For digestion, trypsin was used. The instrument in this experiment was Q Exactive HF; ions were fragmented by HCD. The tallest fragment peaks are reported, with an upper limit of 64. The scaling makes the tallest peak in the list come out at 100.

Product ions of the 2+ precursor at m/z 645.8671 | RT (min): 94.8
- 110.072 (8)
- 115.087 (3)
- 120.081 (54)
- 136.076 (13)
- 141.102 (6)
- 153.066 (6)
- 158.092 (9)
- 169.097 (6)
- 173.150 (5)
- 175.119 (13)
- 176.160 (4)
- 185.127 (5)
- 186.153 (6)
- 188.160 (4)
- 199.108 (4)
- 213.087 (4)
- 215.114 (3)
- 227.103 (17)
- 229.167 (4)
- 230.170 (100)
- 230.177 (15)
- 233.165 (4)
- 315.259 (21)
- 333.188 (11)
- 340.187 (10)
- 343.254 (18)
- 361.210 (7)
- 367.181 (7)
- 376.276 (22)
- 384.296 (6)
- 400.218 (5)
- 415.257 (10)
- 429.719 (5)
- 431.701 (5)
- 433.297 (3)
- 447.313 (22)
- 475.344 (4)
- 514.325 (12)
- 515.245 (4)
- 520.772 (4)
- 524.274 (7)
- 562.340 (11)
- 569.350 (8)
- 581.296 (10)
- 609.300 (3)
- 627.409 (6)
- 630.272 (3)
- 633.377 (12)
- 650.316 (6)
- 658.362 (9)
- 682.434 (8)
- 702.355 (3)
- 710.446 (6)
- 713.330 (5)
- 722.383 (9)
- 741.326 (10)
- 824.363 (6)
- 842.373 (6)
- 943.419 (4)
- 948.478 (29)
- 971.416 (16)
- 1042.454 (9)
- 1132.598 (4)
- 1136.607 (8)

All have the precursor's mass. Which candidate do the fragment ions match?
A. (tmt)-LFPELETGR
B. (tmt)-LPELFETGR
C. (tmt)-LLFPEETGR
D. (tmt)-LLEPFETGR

B, sequence (tmt)-LPELFETGR. Matching the b and y ions to the spectrum gives 4 for A, 8 for B, 4 for C and 6 for D.

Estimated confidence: 99%
Peak assignments:
intact tag 230.170
imm. F 120.081
y8 948.478
a1 315.259
b1 343.254
y1 175.119
y3 333.188
int PEL 340.187
y6 722.383
y1-NH3 158.092
b3 569.350
b4 682.434
y2-NH3 215.114
y5 609.300